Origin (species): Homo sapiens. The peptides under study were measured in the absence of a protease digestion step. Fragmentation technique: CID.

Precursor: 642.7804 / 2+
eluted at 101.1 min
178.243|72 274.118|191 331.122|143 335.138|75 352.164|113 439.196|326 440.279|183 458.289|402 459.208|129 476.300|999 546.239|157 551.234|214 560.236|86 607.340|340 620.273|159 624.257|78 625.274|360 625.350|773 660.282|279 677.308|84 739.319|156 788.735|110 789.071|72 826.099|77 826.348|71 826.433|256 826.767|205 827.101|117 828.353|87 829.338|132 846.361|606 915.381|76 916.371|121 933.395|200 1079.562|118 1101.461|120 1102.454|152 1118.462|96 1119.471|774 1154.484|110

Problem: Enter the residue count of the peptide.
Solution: Peptide length = 10 residues.

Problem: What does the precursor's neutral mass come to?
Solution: Result 1283.546 Da; calc: (m/z − 1.00728) × 2.

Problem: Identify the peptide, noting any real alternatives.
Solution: TELDSNWSWF, probability 0.99

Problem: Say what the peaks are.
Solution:
274.118 int WS
352.164 y2
439.196 y3
459.208 b4
546.239 b5
625.274 y4
660.282 b6
739.319 y5
826.348 y6
828.353 b7-18
829.338 b7-17
846.361 b7
915.381 b8-18
916.371 b8-17
933.395 b8
1101.461 b9-18
1102.454 b9-17
1119.471 b9

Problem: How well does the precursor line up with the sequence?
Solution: Compared with the calculated m/z (642.7802), the error amounts to +0.3 ppm.

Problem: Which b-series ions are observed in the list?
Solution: b4, b5, b6, b7, b8 and b9.

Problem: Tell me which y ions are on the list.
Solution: y2, y3, y4, y5 and y6.

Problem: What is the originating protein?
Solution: ADP-ribosylation factor GTPase-activating protein 3 (ARFGAP3, Q9NP61), residues 65 to 74.